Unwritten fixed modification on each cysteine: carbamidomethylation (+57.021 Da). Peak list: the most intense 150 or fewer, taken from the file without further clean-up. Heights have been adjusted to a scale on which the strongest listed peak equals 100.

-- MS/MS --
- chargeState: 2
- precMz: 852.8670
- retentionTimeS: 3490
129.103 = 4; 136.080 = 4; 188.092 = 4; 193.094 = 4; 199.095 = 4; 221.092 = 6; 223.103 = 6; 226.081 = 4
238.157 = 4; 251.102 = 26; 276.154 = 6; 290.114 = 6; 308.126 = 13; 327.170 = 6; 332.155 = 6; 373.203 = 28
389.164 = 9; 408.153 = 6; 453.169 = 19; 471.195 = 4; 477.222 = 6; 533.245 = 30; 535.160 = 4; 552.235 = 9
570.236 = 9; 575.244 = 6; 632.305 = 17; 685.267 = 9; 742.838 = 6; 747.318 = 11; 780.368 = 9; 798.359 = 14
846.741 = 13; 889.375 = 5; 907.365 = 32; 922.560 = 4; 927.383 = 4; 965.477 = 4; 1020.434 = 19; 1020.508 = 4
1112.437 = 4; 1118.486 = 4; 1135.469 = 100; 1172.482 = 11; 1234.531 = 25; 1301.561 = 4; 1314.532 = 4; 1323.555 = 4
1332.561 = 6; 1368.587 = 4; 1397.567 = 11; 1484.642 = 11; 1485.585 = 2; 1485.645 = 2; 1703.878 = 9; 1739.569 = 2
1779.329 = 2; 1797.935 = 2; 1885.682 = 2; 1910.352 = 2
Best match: GYSYVDICDVCPEK
Assignment confidence: 99%
Monoisotopic mass: 1703.7171 Da
Share of listed intensity explained: 71%
Bonds covered: 11 of 13
Order not fixed by the main ion series: G1-Y2, E13-K14
Fragment annotation:
276.154,y2
373.203,y3
533.245,y4
632.305,y5
747.318,y6
907.365,y7
1020.434,y8
1135.469,y9
1234.531,y10
1484.642,y12
742.838,y12^2
221.092,b2
308.126,b3
471.195,b4
685.267,b6
798.359,b7
1172.482,b10
129.103,y1-18
290.114,b3-18
453.169,b4-18
552.235,b5-18
780.368,b7-18
1314.532,b11-18
193.094,a2
251.102,int YS
535.160,int CDVC
1485.645,y12 isotope

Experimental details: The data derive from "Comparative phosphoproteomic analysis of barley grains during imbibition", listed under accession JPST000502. Sample conditions: organism: Hordeum vulgare; strain: Golden Promise; material: embryo; extract: phosphopeptide enrichment (HAMMOC, titania). Proteolytic enzyme: trypsin. What were the spectra measured on? TripleTOF 5600.